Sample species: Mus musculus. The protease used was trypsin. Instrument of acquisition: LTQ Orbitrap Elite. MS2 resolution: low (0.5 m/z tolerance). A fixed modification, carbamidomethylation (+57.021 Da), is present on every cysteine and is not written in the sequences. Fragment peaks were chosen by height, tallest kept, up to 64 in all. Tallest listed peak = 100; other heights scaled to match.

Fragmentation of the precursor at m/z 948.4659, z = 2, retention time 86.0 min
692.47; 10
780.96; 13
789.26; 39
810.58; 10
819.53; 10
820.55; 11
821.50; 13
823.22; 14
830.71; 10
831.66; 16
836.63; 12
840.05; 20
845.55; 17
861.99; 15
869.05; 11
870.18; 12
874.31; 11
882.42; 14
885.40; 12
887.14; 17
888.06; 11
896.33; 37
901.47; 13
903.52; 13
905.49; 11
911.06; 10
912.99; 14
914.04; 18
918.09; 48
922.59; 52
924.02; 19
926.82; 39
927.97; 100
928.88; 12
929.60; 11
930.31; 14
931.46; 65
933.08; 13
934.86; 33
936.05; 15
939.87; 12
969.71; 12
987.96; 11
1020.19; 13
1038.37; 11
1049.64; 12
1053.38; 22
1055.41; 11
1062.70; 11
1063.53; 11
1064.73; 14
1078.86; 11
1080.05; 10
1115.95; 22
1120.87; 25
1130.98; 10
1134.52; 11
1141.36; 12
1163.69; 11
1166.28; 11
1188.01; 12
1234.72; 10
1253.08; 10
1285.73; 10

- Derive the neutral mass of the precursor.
  The expression (m/z − 1.00728) × 2 evaluates to 1894.917 Da.

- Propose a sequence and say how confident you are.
  - YKAISEELDNALNDITS, confident, 99%

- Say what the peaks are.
  692.47: b(6); 821.50: b(7); 1049.64: b(9); 1163.69: b(10); 1234.72: b(11)

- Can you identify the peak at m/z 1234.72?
  m/z 1234.72 corresponds to b(11), i.e. the first 11 residues (YKAISEELDNA), charge 1+.